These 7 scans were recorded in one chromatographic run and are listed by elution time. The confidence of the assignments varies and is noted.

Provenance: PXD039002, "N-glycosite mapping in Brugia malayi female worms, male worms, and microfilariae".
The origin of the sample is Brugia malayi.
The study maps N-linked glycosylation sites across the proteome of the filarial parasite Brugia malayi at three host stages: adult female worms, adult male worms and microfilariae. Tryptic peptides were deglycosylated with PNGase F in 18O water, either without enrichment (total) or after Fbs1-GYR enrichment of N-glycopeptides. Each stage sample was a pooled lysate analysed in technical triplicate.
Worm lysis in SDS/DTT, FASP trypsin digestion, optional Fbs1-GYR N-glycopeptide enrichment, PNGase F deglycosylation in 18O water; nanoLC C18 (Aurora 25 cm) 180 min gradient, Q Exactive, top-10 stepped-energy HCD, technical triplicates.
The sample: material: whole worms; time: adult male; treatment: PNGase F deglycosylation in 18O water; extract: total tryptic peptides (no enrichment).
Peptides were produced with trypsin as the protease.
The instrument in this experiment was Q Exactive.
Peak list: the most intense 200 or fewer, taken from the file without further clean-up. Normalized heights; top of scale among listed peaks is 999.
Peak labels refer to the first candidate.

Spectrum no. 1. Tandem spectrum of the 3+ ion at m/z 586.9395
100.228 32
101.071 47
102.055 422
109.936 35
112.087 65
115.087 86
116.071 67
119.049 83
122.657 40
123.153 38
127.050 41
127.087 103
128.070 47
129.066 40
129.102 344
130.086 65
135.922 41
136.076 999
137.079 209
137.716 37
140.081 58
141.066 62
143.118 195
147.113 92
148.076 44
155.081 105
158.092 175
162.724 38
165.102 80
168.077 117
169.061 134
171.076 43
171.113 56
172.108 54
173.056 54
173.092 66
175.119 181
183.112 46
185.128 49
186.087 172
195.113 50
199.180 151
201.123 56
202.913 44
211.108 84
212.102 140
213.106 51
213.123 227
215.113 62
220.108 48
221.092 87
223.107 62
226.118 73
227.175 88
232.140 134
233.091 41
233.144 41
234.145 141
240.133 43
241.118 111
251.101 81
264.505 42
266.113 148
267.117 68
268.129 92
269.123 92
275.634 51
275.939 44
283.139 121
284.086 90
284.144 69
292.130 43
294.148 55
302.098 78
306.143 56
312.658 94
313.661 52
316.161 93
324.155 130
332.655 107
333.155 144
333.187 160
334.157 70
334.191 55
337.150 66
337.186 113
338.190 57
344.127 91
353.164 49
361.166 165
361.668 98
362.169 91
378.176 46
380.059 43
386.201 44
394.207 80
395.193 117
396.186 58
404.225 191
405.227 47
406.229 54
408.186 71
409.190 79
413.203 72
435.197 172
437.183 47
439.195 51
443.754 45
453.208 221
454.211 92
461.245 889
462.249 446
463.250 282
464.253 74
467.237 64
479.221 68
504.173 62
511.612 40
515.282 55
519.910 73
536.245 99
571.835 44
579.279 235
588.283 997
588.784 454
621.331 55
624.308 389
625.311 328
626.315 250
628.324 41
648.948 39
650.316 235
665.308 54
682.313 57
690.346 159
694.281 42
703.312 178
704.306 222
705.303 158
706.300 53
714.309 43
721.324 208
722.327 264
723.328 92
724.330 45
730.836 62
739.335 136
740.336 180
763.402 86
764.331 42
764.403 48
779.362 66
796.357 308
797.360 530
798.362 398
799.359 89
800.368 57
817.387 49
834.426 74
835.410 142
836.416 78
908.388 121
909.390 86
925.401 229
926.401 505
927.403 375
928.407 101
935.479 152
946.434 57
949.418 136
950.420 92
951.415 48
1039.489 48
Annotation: y1 +R 175.12 | y2 +G 232.14 | y3 +T 333.19 | y4 +A 404.23 | y5 +G 461.25 | y6 +Y 624.31 | y6^2 312.66 | y7 +D 739.34 | y8 +G 796.36 | y9 +E 925.40 | y14^2 682.31 | b2 +QG 186.09 | b3 +P 283.14 | b4 +P[+15.9949] 396.19 | b5 +G 453.21 | b8 +PNG 721.32 | y2-NH3 215.11 | y3-NH3 316.16 | y7-H2O^2 361.17 | b2-H2O 168.08 | b2-NH3 169.06 | b3-NH3 266.11 | b4-H2O 378.18 | b5-H2O 435.20 | b8-H2O 703.31 | b9-NH3 817.39 | a1 101.07 | a2 158.09 | int. GP-CO 127.09 | int. GA 129.07 | int. GL-CO 143.12 | int. GP 155.08 | int. P[+15.9949]G 171.08 | int. GL 171.11 | int. GD 173.06 | int. AT 173.09 | int. PP[+15.9949]-CO 183.11 | int. PP[+15.9949] 211.11 | int. PN 212.10 | int. YG 221.09 | int. GPP[+15.9949] 268.13 | int. GPN 269.12 | int. EGD-H2O 284.09 | int. YGA 292.13 | int. EGD 302.10 | int. P[+15.9949]GPNG 439.20 | int. PP[+15.9949]GPN 479.22 | int. PP[+15.9949]GPNG 536.25 | immonium E 102.06 | immonium R-NH3 112.09 | immonium Y 136.08 | immonium Y isotope 137.08 | int. PN isotope 213.11 | y2 isotope 233.14 | y3 isotope 334.19 | y7-H2O^2 isotope 361.67 | y7-H2O^2 2nd isotope 362.17 | y4 isotope 405.23 | b5 isotope 454.21 | y5 isotope 462.25 | y5 2nd isotope 463.25 | y5 3rd isotope 464.25 | y6 isotope 625.31 | y6 2nd isotope 626.32
Candidate: QGPP[+15.9949]GPNGLEGDYGATGR, leaning, 75%
Precursor neutral mass: 1757.797 Da

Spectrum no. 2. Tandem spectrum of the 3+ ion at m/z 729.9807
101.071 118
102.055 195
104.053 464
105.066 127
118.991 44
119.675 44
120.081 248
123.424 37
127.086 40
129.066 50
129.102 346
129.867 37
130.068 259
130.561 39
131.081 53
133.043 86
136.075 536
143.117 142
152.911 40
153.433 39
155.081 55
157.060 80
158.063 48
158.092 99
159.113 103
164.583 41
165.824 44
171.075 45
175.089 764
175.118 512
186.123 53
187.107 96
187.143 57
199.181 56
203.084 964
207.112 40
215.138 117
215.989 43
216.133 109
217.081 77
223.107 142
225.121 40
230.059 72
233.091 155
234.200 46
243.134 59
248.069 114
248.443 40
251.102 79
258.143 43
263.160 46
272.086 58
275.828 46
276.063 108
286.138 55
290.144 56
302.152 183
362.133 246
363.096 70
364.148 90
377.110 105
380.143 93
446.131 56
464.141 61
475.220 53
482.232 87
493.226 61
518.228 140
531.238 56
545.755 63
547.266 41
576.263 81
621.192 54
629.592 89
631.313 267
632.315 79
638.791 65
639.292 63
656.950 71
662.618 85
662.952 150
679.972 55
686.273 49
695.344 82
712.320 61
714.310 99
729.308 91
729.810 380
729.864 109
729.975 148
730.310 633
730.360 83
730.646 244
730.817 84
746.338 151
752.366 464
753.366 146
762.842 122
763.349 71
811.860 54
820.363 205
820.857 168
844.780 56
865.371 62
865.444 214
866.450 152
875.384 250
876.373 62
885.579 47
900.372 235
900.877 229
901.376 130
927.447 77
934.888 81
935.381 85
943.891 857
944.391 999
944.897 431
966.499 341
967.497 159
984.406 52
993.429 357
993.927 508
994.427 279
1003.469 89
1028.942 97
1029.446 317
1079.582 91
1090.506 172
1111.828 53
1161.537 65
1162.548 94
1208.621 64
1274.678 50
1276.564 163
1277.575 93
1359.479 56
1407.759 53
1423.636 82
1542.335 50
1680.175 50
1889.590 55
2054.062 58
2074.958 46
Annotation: y1 +R 175.12 | y2 +D 290.14 | y4 +NN 518.23 | y5 +I 631.31 | y6 +D 746.34 | y7 +E 875.38 | y8 +K 1003.47 | y9 +S 1090.51 | y9^2 545.76 | y10 +A 1161.54 | y11 +D 1276.56 | y11^2 638.79 | y12 +F 1423.64 | y12^2 712.32 | y13^2 +T 762.84 | y14^2 +D 820.36 | y15^2 +C[+57.0215] 900.37 | y16^2 +S 943.89 | y16^3 629.59 | y17^2 +V 993.43 | y17^3 662.62 | y18^2 +A 1028.94 | b2 +MA 203.08 | b3 +V 302.15 | y1-NH3 158.09 | y4-NH3^2 251.10 | y16-H2O^2 934.89 | y17-H2O^2 984.41 | a2 175.09 | precursor^3 729.98 | int. VS-CO 159.11 | int. VS 187.11 | int. SK 216.13 | int. DT 217.08 | int. SC[+57.0215]-H2O 230.06 | int. SC[+57.0215] 248.07 | int. KE 258.14 | int. C[+57.0215]D 276.06 | int. SC[+57.0215]D 363.10 | int. DTF 364.15 | int. C[+57.0215]DT 377.11 | int. SC[+57.0215]DT 464.14 | immonium E 102.06 | immonium M 104.05 | immonium F 120.08 | immonium C(cam) 133.04 | y5 isotope 632.32 | y11^2 isotope 639.29 | y17^3 isotope 662.95 | y13^2 isotope 763.35 | y14^2 isotope 820.86 | y15^2 isotope 900.88 | y15^2 2nd isotope 901.38 | y16^2 isotope 944.39 | y16^2 2nd isotope 944.90 | y17^2 isotope 993.93 | y17^2 2nd isotope 994.43 | y11 isotope 1277.58
Candidate: MAVSC[+57.0215]DTFDASKEDINNDR, confident, 99%
Share of listed intensity explained: 57%
Precursor neutral mass: 2186.920 Da
Specificity: one end was not made by the enzyme

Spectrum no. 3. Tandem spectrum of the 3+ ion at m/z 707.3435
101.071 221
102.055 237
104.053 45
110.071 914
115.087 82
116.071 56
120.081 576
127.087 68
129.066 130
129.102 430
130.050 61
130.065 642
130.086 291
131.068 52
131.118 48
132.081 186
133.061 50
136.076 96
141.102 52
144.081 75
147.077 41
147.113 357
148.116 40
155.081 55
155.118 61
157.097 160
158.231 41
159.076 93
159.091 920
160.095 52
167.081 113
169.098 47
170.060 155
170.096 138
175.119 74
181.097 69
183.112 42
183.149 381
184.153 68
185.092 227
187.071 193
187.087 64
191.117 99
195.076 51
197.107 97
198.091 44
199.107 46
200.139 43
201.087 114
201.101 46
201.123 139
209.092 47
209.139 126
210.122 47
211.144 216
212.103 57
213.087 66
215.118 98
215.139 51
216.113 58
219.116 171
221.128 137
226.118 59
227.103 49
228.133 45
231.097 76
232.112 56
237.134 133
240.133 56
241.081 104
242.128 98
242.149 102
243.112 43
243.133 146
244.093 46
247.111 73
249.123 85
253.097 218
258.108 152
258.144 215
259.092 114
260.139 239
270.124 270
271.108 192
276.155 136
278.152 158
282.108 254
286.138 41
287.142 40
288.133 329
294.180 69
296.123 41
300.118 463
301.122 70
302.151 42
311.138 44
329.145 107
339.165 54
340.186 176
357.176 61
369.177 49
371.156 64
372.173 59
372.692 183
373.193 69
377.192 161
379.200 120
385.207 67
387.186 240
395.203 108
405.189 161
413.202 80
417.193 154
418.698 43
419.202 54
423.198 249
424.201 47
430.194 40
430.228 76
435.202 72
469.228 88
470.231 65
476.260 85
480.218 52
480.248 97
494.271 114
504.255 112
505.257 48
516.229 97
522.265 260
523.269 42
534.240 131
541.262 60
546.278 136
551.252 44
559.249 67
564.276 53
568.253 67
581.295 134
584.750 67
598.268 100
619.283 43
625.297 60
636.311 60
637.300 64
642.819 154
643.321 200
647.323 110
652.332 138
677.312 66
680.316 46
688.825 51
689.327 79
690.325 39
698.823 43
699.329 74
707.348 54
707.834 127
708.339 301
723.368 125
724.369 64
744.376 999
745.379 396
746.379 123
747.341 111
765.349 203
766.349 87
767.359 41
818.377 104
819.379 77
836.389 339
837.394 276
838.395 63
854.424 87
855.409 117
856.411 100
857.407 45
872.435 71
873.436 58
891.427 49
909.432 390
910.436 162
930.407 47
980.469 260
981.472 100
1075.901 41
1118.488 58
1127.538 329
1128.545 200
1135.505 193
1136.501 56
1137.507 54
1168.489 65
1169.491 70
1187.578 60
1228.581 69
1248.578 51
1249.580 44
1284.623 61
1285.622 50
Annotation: y1 +K 147.11 | y2 +E 276.16 | y4 +EE 534.24 | y5 +L 647.32 | y6 +P 744.38 | y6^2 372.69 | y7 +Q 872.44 | y10 +SDL 1187.58 | y11 +P 1284.62 | y11^2 642.82 | b2 +EG 187.07 | b3 +V 286.14 | b4 +H 423.20 | b4^2 212.10 | b5 +V 522.27 | b6 +N[+0.9840] 637.30 | b7 +Q 765.35 | b8 +A 836.39 | b8^2 418.70 | b11 +PSD 1135.51 | b11^2 568.25 | b12 +L 1248.58 | b13^2 +Q 688.83 | y1-H2O 129.10 | y1-NH3 130.09 | y3-H2O 387.19 | y4-H2O 516.23 | y7-H2O 854.42 | y7-NH3 855.41 | y16-NH3^2 909.43 | b4-H2O 405.19 | b5-H2O 504.26 | b6-H2O 619.28 | b7-H2O 747.34 | b8-H2O 818.38 | b11-H2O^2 559.25 | b13-NH3^2 680.32 | a1 102.06 | a2 159.08 | a3 258.14 | a4 395.20 | a5 494.27 | int. PSD-H2O 282.11 | int. PSD 300.12 | int. PLE 340.19 | int. DLQ 357.18 | int. APSD 371.16 | int. LEE 372.17 | int. PSDL 413.20 | int. PLEE 469.23 | int. HVN[+0.9840]Q 480.22 | int. PSDLQ 541.26 | int. PLEEE 598.27 | immonium Q 101.07 | immonium H 110.07 | y1 isotope 148.12 | int. PSD isotope 301.12 | y6^2 isotope 373.19 | b4 isotope 424.20 | b5-H2O isotope 505.26 | b5 isotope 523.27 | y11^2 isotope 643.32 | b13^2 isotope 689.33 | y6 isotope 745.38 | y6 2nd isotope 746.38 | b7 isotope 766.35 | b7 2nd isotope 767.36 | b8-H2O isotope 819.38 | b8 isotope 837.39 | b8 2nd isotope 838.40 | y7-NH3 isotope 856.41 | y7-NH3 2nd isotope 857.41 | y7 isotope 873.44 | b11 isotope 1136.50 | b11 2nd isotope 1137.51 | b12 isotope 1249.58 | y11 isotope 1285.62
Candidate: EGVHVN[+0.9840]QAPSDLQPLEEEK, leaning, 75%; EGVHVNQ[+0.9840]APSDLQPLEEEK, doubtful, 20%
Localization is not certain.
Source protein: BMA-UNC-87, isoform b (Bma-unc-87, A0A5S6PJF5)
Location: 123-141
Precursor neutral mass: 2119.009 Da

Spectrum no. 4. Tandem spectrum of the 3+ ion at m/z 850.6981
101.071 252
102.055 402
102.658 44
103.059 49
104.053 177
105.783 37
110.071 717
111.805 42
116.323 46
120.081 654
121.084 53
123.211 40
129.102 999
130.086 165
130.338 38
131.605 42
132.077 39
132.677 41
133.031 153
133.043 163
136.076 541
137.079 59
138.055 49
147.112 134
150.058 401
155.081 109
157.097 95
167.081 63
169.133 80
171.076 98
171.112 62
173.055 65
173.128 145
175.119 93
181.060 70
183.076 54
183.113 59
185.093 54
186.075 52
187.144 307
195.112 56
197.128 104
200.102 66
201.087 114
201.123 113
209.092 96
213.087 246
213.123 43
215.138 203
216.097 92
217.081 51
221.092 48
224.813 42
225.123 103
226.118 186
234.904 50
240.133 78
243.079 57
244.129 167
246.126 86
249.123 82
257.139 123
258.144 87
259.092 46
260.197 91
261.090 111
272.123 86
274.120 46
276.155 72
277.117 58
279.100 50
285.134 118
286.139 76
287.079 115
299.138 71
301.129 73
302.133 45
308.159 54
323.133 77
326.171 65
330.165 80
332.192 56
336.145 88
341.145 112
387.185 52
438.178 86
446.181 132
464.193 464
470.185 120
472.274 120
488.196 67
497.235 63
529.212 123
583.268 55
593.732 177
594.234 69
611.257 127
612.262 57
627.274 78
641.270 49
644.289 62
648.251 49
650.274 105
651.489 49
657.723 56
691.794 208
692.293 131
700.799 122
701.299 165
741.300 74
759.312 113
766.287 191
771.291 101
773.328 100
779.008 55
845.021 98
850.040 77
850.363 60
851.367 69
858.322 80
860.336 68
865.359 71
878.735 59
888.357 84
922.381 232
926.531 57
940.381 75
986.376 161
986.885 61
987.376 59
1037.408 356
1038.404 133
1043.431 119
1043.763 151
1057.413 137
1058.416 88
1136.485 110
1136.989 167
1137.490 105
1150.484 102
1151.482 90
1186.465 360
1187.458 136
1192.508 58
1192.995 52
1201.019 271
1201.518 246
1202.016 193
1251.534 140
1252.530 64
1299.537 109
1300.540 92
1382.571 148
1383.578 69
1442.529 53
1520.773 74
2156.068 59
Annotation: y1 +M 150.06 | y2 +E 279.10 | y6 766.29 | y7 +V 865.36 | y8 +G 922.38 | y9 +D 1037.41 | y10 +I 1150.48 | y11 +T 1251.53 | b3 +YYH 464.19 | b4 +F 611.26 | b5 +C[+57.0215] 771.29 | b6 +S 858.32 | b7 +Q 986.38 | b8 +A 1057.41 | b8^2 529.21 | b9 +E 1186.47 | b9^2 593.73 | b10 +L 1299.54 | b10^2 650.27 | b11^2 +T 700.80 | b19^2 1136.49 | b20^2 +E 1201.02 | y2-H2O 261.09 | b3-H2O 446.18 | b10-H2O^2 641.27 | b11-H2O 1382.57 | b11-H2O^2 691.79 | b20-NH3^2 1192.51 | a2 299.14 | a4 583.27 | precursor-NH3^3 845.02 | int. GV-CO 129.10 | int. GV 157.10 | int. DG 173.06 | int. AE-H2O 183.08 | int. LT-CO 187.14 | int. LT-H2O 197.13 | int. QA 200.10 | int. AE 201.09 | int. LT 215.14 | int. SQ 216.10 | int. KE-H2O 240.13 | int. DK 244.13 | int. HF-CO 257.14 | int. KE 258.14 | int. EE 259.09 | int. DGV 272.12 | int. HF 285.13 | int. IDG 286.14 | int. YH 301.13 | int. TID 330.17 | int. KEE 387.19 | int. DDKE 488.20 | immonium Q 101.07 | immonium E 102.06 | immonium M 104.05 | immonium H 110.07 | immonium F 120.08 | immonium C(cam) 133.04 | immonium Y 136.08 | immonium E isotope 103.06 | immonium F isotope 121.08 | immonium Y isotope 137.08 | b9^2 isotope 594.23 | b4 isotope 612.26 | b11-H2O^2 isotope 692.29 | b11^2 isotope 701.30 | b7 isotope 987.38 | y9 isotope 1038.40 | b8 isotope 1058.42 | b19^2 isotope 1136.99 | b19^2 2nd isotope 1137.49 | y10 isotope 1151.48 | b9 isotope 1187.46 | b20^2 isotope 1201.52 | b20^2 2nd isotope 1202.02 | y11 isotope 1252.53 | b10 isotope 1300.54 | b11-H2O isotope 1383.58
Candidate: YYHFC[+57.0215]SQAELTIDGVDDKEEM, confident, 99%
Share of listed intensity explained: 68%
Source protein: BMA-MYO-3 (Bma-myo-3, A0A1P6BIP7)
Location: 313-333
Precursor neutral mass: 2549.072 Da
Specificity: one end was not made by the enzyme

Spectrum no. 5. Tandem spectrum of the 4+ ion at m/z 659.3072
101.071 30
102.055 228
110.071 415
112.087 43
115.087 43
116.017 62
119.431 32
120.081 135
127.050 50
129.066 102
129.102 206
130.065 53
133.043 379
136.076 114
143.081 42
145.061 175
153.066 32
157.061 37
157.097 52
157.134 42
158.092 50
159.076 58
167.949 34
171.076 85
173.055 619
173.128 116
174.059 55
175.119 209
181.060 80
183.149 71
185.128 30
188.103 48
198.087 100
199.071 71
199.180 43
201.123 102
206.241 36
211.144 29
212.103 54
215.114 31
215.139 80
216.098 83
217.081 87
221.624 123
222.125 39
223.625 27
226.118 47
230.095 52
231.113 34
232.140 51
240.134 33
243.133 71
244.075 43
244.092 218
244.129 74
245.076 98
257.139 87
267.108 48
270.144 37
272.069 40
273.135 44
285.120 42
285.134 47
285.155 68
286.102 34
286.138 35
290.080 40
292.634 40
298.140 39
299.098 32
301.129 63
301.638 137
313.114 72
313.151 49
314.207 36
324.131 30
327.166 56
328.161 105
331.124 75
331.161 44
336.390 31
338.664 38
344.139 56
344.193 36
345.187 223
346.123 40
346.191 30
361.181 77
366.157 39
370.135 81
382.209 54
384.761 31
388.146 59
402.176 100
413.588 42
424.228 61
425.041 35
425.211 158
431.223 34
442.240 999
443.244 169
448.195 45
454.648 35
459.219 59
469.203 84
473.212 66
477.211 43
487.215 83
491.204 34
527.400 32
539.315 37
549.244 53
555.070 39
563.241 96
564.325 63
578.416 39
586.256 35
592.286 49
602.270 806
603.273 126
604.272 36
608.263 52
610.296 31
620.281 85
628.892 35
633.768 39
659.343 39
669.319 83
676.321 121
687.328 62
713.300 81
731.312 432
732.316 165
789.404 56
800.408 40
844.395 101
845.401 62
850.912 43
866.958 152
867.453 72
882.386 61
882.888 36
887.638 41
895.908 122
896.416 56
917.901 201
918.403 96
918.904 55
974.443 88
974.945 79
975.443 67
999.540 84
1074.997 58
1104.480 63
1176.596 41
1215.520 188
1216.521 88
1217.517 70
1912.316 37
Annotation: y1 +R 175.12 | y2 +G 232.14 | y3 +P[+15.9949] 345.19 | y4 +P 442.24 | y4^2 221.62 | y5 +C[+57.0215] 602.27 | y5^2 301.64 | y6 +E 731.31 | y6^2 366.16 | y7 +I 844.40 | y11 1215.52 | y11^2 608.26 | y15^2 882.39 | y16^2 +A 917.90 | y17^2 +L 974.44 | b2 +DG 173.06 | b3 +A 244.09 | b4 +S 331.12 | b5 +G 388.15 | b6 +V 487.22 | b8 +SL 687.33 | b9 +L 800.41 | b18^2 895.91 | y1-NH3 158.09 | y2-NH3 215.11 | y3-NH3 328.16 | y4-H2O 424.23 | y4-NH3 425.21 | y6-H2O 713.30 | b4-H2O 313.11 | b5-H2O 370.14 | b6-H2O 469.20 | b8-H2O 669.32 | a2 145.06 | a3 216.10 | a6 459.22 | int. GA-CO 101.07 | int. GA 129.07 | int. GV-CO 129.10 | int. P[+15.9949]G-CO 143.08 | int. GV 157.10 | int. LA-CO 157.13 | int. AS 159.08 | int. P[+15.9949]G 171.08 | int. SL-CO 173.13 | int. LA 185.13 | int. SL 201.12 | int. PGG 212.10 | int. IE-CO 215.14 | int. SGV-H2O 226.12 | int. IE 243.13 | int. SGV 244.13 | int. HF-CO 257.14 | int. EC[+57.0215]-H2O 272.07 | int. YH-CO 273.14 | int. HF 285.13 | int. EC[+57.0215] 290.08 | int. YH 301.13 | int. SLL 314.21 | int. SGVS 331.16 | int. TYH 402.18 | int. YHF 448.20 | int. ATYH 473.21 | int. TYHF 549.24 | immonium E 102.06 | immonium H 110.07 | immonium R-NH3 112.09 | immonium F 120.08 | immonium C(cam) 133.04 | immonium Y 136.08 | b2 isotope 174.06 | y4^2 isotope 222.13 | y3 isotope 346.19 | y4 isotope 443.24 | y5 isotope 603.27 | y5 2nd isotope 604.27 | y6 isotope 732.32 | y7 isotope 845.40 | y15^2 isotope 882.89 | b18^2 isotope 896.42 | y16^2 isotope 918.40 | y16^2 2nd isotope 918.90 | y17^2 isotope 974.95 | y17^2 2nd isotope 975.44 | y11 isotope 1216.52 | y11 2nd isotope 1217.52
Candidate: DGASGVSLLATYHFPGGC[+57.0215]IEC[+57.0215]PP[+15.9949]GR, fairly confident, 90%
Share of listed intensity explained: 74%
Source protein: Bm9021 (Bm1_13015, A0A0J9XNX4)
Location: 123-147
Precursor neutral mass: 2633.200 Da

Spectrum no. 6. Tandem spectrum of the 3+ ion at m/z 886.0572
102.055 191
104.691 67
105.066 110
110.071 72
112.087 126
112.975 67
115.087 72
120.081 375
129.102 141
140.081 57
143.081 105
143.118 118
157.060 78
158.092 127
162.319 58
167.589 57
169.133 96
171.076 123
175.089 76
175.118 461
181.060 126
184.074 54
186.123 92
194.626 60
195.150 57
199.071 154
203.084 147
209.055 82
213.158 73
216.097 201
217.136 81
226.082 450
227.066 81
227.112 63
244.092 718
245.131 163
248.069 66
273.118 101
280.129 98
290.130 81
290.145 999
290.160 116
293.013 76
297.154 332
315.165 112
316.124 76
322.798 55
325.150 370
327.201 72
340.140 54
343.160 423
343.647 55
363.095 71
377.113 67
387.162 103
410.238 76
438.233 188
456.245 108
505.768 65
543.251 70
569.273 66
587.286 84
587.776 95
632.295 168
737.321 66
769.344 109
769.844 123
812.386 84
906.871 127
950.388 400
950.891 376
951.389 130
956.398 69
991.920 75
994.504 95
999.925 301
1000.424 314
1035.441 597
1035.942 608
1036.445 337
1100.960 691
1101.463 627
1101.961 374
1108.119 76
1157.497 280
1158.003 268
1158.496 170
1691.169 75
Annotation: y1 +R 175.12 | y2 +D 290.15 | y5 +INN[+0.9840] 632.30 | y10^2 587.78 | y13^2 +TFD 769.34 | y15^2 +C[+57.0215]D 906.87 | y16^2 +S 950.39 | y17^2 +V 999.93 | y18^2 +A 1035.44 | y19^2 +M 1100.96 | y20^2 +L 1157.50 | b2 +EN 244.09 | b3 +V 343.16 | b4 +L 456.25 | b5 +M 587.29 | y1-NH3 158.09 | y2-NH3 273.12 | y3-H2O 387.16 | y9-H2O^2 543.25 | b2-H2O 226.08 | b2-NH3 227.07 | b3-H2O 325.15 | b4-H2O 438.23 | b5-H2O 569.27 | a1 102.06 | a2 216.10 | a3 315.17 | int. AA-CO 115.09 | int. AA 143.08 | int. MA-CO 175.09 | int. MA 203.08 | int. VL 213.16 | int. LM-CO 217.14 | int. LM 245.13 | int. SC[+57.0215] 248.07 | int. NVL 327.20 | int. SC[+57.0215]D 363.10 | int. C[+57.0215]DT 377.11 | immonium R-NH3 112.09 | immonium F 120.08 | y13^2 isotope 769.84 | y16^2 isotope 950.89 | y16^2 2nd isotope 951.39 | y17^2 isotope 1000.42 | y18^2 isotope 1035.94 | y18^2 2nd isotope 1036.45 | y19^2 isotope 1101.46 | y19^2 2nd isotope 1101.96 | y20^2 isotope 1158.00 | y20^2 2nd isotope 1158.50
Candidate: ENVLMAVSC[+57.0215]DTFDAAREDINN[+0.9840]DR, fairly confident, 90%; ENVLMAVSC[+57.0215]DTFDAAREDIN[+0.9840]NDR, doubtful, 5%
Localization is not certain.
Share of listed intensity explained: 79%
Source protein: Major sperm protein (Bm5393, A0A0J9XQ06)
Location: 67-89
Precursor neutral mass: 2655.150 Da

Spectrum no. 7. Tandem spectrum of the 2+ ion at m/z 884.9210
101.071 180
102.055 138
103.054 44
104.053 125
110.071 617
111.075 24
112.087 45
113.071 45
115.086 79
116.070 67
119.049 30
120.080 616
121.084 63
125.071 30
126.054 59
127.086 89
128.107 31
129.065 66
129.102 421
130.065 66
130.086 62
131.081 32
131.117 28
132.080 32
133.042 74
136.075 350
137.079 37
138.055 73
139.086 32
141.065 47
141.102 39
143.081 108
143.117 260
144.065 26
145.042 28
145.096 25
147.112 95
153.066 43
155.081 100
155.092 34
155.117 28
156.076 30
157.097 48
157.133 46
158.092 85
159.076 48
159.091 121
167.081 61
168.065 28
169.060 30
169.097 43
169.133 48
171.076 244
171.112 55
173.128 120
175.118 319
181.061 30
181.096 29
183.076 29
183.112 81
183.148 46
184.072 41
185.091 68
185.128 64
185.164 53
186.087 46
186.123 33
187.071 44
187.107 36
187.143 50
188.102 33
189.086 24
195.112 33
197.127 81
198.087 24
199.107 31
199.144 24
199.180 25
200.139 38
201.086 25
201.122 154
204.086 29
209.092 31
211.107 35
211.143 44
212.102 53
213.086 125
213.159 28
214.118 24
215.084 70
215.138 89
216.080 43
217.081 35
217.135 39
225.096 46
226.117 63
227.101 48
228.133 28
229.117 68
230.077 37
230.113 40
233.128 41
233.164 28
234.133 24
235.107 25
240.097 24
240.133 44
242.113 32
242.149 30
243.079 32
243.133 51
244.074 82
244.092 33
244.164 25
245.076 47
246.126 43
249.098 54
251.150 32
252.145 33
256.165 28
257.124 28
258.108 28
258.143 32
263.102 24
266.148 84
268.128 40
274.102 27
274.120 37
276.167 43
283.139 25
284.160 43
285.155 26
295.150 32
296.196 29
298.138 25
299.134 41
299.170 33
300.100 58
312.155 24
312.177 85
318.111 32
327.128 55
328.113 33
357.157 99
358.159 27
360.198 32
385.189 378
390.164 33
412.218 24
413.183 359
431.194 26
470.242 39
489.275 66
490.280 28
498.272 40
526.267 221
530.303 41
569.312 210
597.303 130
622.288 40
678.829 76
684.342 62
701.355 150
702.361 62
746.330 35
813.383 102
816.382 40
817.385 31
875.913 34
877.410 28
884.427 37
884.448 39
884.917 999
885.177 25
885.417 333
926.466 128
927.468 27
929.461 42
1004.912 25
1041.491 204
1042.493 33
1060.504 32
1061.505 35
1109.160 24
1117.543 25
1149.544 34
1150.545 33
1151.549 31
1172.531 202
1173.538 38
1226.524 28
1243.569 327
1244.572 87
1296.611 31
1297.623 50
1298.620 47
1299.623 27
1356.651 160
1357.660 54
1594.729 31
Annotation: y1 +R 175.12 | y2 +H 312.18 | y5 +GSI 569.31 | y6 +D 684.34 | y7 +E 813.38 | y8 +L 926.47 | y9 +D 1041.49 | y10 +M 1172.53 | y11 +A 1243.57 | y11^2 622.29 | y12 +I 1356.65 | y12^2 678.83 | b2 +C[+39.9949]V 243.08 | b3 +G 300.10 | b4 +I 413.18 | b5 +I 526.27 | b6 +A 597.30 | b15 1594.73 | y1-NH3 158.09 | y2-NH3 295.15 | a2 215.08 | a4 385.19 | a5 498.27 | precursor-H2O^2 875.91 | precursor^2 884.92 | int. GSI-H2O 240.13 | int. GSI 258.14 | int. AMD 318.11 | int. DLE 358.16 | int. IAMD 431.19 | immonium E 102.06 | immonium M 104.05 | immonium H 110.07 | immonium R-NH3 112.09 | immonium H isotope 111.08 | precursor^2 isotope 885.42 | y8 isotope 927.47 | y9 isotope 1042.49 | y10 isotope 1173.54 | y11 isotope 1244.57 | y12 isotope 1357.66
Candidate: C[+39.9949]VGIIAMDLEDGSIHR, leaning, 70%
Precursor neutral mass: 1767.827 Da